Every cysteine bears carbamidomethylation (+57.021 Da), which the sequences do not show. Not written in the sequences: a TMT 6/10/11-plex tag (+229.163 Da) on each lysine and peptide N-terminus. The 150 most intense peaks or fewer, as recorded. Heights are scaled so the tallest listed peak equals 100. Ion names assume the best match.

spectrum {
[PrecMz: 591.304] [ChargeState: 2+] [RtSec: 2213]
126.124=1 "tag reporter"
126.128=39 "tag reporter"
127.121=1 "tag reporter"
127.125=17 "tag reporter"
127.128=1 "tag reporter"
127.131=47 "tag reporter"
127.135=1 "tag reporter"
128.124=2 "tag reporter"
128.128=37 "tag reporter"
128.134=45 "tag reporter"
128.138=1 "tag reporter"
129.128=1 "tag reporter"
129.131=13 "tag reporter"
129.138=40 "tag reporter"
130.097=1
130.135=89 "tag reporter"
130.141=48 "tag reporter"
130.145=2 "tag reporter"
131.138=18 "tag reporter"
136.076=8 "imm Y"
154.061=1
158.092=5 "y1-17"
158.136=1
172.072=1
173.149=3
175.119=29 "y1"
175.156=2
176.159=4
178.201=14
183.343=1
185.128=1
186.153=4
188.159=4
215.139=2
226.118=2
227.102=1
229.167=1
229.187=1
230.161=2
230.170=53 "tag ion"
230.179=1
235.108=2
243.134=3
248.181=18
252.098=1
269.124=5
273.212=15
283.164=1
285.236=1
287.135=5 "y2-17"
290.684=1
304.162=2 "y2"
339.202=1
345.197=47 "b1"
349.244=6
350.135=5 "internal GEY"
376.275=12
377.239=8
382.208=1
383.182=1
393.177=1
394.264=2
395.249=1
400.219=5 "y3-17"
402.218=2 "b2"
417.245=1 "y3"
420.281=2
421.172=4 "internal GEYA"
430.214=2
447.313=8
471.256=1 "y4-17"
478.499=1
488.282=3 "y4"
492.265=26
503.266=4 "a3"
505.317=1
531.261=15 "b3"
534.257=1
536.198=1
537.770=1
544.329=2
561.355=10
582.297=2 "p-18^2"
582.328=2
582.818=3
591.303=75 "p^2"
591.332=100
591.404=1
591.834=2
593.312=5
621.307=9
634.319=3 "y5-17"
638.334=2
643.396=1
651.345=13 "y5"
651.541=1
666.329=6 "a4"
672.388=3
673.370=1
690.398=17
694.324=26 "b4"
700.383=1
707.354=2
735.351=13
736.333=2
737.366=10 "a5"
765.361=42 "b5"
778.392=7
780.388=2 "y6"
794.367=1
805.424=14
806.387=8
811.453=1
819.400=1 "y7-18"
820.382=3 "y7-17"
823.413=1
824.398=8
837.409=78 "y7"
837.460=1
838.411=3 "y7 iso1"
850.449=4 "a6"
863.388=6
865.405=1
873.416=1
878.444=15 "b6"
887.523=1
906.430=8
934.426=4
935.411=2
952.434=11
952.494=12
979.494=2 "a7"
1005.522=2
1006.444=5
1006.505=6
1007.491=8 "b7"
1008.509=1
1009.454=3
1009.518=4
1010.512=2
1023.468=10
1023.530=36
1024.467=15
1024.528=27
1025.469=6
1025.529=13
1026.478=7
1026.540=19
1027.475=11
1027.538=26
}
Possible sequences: {"N[Deamidated]GEYALER": 0.99}
Modifications: deamidation on N1 | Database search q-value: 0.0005 | Protein match: Sarcosine dehydrogenase, mitochondrial (Sardh, Q99LB7) | Taxon: Mus musculus

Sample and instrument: The sample comes from Mus musculus. Experimental condition: run type: fraction series; material: liver; genotype: Hlcs floxed; time: 24 h fasted; tmt mix: eGFP-injected control and iCre-injected Hlcs liver knockout; fraction: 14. Digestion was done with trypsin. Data were collected with HCD fragmentation on Orbitrap Fusion Lumos.